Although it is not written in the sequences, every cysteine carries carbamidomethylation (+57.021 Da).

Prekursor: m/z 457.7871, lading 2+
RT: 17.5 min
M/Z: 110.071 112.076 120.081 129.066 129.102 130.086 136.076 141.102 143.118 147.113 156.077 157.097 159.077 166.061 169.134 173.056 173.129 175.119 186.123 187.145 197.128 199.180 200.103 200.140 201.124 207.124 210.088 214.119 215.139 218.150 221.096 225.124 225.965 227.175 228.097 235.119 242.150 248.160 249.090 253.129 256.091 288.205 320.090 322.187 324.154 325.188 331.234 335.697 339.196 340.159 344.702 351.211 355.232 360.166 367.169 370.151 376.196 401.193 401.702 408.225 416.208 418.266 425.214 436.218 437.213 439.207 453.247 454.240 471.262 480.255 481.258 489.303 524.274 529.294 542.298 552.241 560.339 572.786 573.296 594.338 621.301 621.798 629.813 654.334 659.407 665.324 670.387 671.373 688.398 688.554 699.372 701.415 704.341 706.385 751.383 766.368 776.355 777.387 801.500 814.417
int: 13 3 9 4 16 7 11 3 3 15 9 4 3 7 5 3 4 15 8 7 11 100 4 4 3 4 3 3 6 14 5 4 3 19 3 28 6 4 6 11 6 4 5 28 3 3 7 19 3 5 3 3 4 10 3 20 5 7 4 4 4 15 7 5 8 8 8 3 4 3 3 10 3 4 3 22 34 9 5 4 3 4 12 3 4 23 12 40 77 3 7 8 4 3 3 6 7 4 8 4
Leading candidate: LIQAASIAK (99%)
Calculated mass: 913.5597 Da
Precursor mass error: -0.0 ppm
Intensity explained: 44%
Observed mass: 913.560 Da
Residues the ladder does not order: none
Interpreted peaks:
* 199.18 = a2
* 688.40 = y7
* 671.37 = y7-NH3
* 560.34 = y6
* 335.70 = y7-H2O 2+
* 227.18 = b2
* 129.10 = y1-H2O
* 147.11 = y1
* 418.27 = y4
* 218.15 = y2
* 670.39 = y7-H2O
* 489.30 = y5
* 331.23 = y3
* 130.09 = y1-NH3
* 242.15 = internal IQ
* 200.14 = y2-H2O
* 355.23 = b3
* 200.10 = internal QA
* 344.70 = y7 2+
* 159.08 = internal AS
* 201.12 = y2-NH3

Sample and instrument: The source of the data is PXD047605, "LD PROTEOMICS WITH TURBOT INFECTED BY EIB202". Sample organism: Scophthalmus maximus. Sample details: material: liver lipid droplets; time: 48 hours post-injection; treatment: PBS injection (control). Proteins were digested with trypsin. Instrument: Q Exactive HF; fragmentation: HCD.